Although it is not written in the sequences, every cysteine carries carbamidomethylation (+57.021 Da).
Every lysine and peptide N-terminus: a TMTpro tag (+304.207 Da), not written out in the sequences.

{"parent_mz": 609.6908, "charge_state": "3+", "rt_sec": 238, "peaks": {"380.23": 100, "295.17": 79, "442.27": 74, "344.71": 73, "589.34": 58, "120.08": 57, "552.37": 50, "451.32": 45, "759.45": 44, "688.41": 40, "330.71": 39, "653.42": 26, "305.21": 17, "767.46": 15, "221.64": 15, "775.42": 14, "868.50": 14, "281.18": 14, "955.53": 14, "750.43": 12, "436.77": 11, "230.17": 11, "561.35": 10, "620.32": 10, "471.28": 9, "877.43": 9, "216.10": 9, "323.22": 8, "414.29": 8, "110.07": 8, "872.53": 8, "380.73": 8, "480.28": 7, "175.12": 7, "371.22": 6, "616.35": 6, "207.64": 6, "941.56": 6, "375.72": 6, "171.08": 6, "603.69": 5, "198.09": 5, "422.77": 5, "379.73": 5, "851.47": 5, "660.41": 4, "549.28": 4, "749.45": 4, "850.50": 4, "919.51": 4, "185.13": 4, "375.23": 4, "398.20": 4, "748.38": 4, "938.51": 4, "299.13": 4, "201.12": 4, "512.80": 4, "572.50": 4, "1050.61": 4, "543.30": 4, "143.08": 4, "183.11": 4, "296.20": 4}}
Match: HFVALSTNTTK (prob. 99%)
Monoisotopic mass: 1826.0547 Da; Error: -2.3 ppm; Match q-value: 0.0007; Source protein: Glucose-6-phosphate isomerase (GPI, P06744); Neutral mass: 1826.051 Da
Assigned peaks:
380.23,b4^2
295.17,b2^2
442.27,b1
344.71,b3^2
589.34,b2
120.08,immonium F
552.37,y2
451.32,y1
759.45,b4
688.41,b3
653.42,y3
305.21,whole tag
767.46,y4
221.64,b1^2
868.50,y5
955.53,y6
750.43,y4-17
436.77,b5^2
561.35,a2
471.28,b6-18^2
216.10,internal TN
110.07,immonium H
872.53,b5
480.28,b6^2
371.22,b4-18^2
941.56,b6-18
375.72,y4-17^2
603.69,precursor-18^3
198.09,internal TN-18
851.47,y5-17
660.41,a3
749.45,y4-18
850.50,y5-18
185.13,internal AL
375.23,y4-18^2
938.51,y6-17
201.12,internal LS
1050.61,y7-18
183.11,internal LS-18

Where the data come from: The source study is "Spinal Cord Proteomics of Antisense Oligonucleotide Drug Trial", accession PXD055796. Species sampled: Homo sapiens. Sample conditions: run type: fraction series; material: spinal cord tissue; extract: high-pH reversed-phase peptide fraction; fraction: 24. The digestion used trypsin. For these measurements the instrument was Orbitrap Astral and fragmentation was done by HCD.